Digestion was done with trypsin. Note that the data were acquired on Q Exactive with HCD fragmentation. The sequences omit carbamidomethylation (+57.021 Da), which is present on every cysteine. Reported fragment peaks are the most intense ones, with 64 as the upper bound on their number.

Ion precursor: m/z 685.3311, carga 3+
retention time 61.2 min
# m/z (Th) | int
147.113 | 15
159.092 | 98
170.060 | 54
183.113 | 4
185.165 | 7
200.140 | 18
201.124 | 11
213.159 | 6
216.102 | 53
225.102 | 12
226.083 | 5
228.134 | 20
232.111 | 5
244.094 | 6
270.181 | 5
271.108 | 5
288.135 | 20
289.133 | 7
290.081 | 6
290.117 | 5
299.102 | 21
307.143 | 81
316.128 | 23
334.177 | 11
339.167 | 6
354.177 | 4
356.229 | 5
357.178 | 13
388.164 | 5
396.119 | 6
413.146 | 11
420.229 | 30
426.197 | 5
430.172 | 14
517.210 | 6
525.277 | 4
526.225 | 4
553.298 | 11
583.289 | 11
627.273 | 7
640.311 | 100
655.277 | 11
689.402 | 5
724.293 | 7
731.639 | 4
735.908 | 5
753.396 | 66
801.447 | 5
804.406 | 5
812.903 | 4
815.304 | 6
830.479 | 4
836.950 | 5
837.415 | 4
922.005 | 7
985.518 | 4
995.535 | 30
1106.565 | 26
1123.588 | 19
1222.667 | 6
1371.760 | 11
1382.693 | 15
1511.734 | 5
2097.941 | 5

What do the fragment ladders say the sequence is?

The 3+ precursor at m/z 685.3311 corresponds to a neutral mass of 2052.971 Da.

Starting from water plus a proton (19.018), the y series reads from the C-terminus:
y1 147.113: +128.095 = K
y2 307.143: +160.030 = C(+57.02)
y3 420.229: +113.086 = L/I
y4 583.289: +163.060 = Y
y5 640.311: +57.022 = G
y6 753.396: +113.085 = L/I
y ion 995.535: +242.139 = possibly E + L/I, or K + N (order not shown)
y ion 1123.588: +128.053 = Q
y ion 1222.667: +99.079 = V
y ion 1382.693: +160.026 = C(+57.02)
y ion 1511.734: +129.041 = E
Last y ion to whole peptide (MH+): 542.24 = a gap, left open

The b-ion series, read from the N-terminus, with a start of 1.007 (one proton):
b2 316.128: +315.121 = possibly E + W (order not shown)
b3 430.172: +114.044 = N

b 430.172 plus y 1511.734 differs from the neutral mass plus two protons by 113.08 = L/I

Partial sequence: {315.121}NLECVQ{242.139}LGYLCK. I and L are not distinguished.

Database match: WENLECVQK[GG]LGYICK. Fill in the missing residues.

WE weighs 315.122, for the gap of 315.121.
K[GG] weighs 242.138, for the gap of 242.139.
Calculated mass 2052.976 Da; observed 2052.971 Da.

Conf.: confident, 99%
Identified fragments:
147.113,y1
307.143,y2
420.229,y3
583.289,y4
640.311,y5
753.396,y6
995.535,y7
1123.588,y8
1222.667,y9
1382.693,y10
1511.734,y11
316.128,b2
430.172,b3
289.133,y2-18
290.117,y2-17
1106.565,y8-17
804.406,y12-17^2
413.146,b3-17
526.225,b4-17
655.277,b5-17
815.304,b6-17
288.135,a2
200.140,int. NL-28
226.083,int. EN-18
228.134,int. NL
244.094,int. EN
290.081,int. EC
334.177,int. LGY
339.167,int. ENL-18
356.229,int. K[GG]L
357.178,int. ENL
388.164,int. CVQ
517.210,int. NLEC
159.092,W immonium